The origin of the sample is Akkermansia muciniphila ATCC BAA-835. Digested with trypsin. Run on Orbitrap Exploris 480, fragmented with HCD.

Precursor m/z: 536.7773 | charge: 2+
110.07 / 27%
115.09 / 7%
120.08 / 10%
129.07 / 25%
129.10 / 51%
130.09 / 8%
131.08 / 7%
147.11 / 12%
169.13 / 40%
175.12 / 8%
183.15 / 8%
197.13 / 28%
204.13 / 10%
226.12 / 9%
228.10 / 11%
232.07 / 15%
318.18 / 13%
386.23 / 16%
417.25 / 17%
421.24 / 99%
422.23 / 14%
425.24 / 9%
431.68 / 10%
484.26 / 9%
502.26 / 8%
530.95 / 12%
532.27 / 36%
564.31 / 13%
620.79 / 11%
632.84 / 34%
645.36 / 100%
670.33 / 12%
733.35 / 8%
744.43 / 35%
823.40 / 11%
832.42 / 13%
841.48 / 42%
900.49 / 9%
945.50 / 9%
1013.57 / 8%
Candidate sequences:
1) AGCPVIDVNGK - 99%
Mods: none
Calculated monoisotopic mass: 1071.5383 Da
Precursor error: +1.6 ppm
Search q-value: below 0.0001
Protein match: PDZ/DHR/GLGF domain protein (Amuc_0175, B2ULX5)
Position in protein: 300-310
Neutral mass: 1071.540 Da
Residues whose order the peaks leave open: A1-G2
Peak identities: 129.07 b2; 129.10 y1-18; 130.09 y1-17; 147.11 y1; 169.13 PV-28 internal; 197.13 PV internal; 204.13 y2; 232.07 b3; 318.18 y3; 417.25 y4; 421.24 y8^2; 425.24 PVID internal; 532.27 y5; 645.36 y6; 744.43 y7; 841.48 y8